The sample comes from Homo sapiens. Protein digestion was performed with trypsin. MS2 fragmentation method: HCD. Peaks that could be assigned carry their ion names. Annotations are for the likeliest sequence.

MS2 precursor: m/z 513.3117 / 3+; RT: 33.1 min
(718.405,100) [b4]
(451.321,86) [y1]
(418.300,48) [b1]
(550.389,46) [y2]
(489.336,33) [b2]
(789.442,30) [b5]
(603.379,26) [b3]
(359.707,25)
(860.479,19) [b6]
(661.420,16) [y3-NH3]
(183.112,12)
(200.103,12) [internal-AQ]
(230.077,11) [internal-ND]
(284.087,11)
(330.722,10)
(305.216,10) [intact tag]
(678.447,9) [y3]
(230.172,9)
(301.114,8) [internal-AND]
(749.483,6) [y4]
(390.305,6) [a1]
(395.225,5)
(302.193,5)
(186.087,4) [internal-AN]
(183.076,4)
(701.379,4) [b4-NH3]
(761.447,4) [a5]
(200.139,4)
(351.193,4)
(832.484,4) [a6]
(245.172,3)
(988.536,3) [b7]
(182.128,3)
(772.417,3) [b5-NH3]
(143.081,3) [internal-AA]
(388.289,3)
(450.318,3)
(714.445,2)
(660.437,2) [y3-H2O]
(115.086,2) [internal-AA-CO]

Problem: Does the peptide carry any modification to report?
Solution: Yes. To report: a TMTpro tag on the N-terminus and a TMTpro tag on K9.

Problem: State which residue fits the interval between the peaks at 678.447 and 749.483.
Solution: The spacing of 71.036 matches alanine (A), whose residue mass is 71.037.

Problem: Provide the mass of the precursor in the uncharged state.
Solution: In daltons, 1536.913, from (m/z − 1.00728) × 3.

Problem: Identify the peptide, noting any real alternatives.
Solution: [TMTpro]-LANDAAQVK[TMTpro] (confidence 99%)

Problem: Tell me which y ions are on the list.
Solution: y1, y2, y3 and y4.

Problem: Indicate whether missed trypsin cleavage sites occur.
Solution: There are none.